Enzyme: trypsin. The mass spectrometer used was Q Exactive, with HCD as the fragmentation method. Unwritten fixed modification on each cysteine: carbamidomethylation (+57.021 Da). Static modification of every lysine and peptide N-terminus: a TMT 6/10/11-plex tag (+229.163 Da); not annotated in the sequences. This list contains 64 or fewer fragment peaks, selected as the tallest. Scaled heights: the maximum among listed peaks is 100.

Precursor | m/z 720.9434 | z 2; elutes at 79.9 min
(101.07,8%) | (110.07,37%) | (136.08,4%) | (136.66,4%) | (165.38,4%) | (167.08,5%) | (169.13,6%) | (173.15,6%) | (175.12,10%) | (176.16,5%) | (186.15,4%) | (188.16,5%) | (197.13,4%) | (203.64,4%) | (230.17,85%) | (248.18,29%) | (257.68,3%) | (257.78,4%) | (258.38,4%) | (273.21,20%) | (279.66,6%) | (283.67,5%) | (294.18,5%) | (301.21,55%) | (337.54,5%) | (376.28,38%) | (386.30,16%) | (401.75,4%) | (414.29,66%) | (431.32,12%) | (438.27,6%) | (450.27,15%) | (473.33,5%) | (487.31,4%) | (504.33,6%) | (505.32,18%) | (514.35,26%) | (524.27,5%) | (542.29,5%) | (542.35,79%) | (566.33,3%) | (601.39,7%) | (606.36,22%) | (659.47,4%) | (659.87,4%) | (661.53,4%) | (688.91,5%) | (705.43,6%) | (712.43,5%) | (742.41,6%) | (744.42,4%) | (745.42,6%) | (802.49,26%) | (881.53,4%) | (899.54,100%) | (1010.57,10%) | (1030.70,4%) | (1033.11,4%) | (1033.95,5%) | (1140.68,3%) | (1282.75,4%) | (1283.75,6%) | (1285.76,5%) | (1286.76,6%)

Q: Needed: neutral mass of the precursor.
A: A neutral mass of 1439.872 Da follows from (m/z − 1.00728) × 2.

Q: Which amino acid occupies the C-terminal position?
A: K, that is, lysine.

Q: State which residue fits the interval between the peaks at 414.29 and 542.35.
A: Gap of 128.06 observed, consistent with residue mass 128.06 for glutamine (Q).

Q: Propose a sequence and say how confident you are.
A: ALQPPVTEK
Match confidence: 99%

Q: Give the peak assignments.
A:
y1	376.28
y2	505.32
y3	606.36
y4	705.43
y5	802.49
y5^2	401.75
y6	899.54
y6^2	450.27
y8	1140.68
b1	301.21
b2	414.29
b3	542.35
y2-18	487.31
y6-18	881.53
y7-17	1010.57
a1	273.21
a2	386.30
a3	514.35
p-17^2	712.43
int. PV-28	169.13
int. PV	197.13
int. PPV	294.18
int. PPVTE	524.27
immonium Q	101.07
tag ion	230.17

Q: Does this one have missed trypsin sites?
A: The peptide contains none.

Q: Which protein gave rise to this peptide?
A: Nuclear pore complex protein Nup214 (Nup214, Q80U93), residues 677 to 685.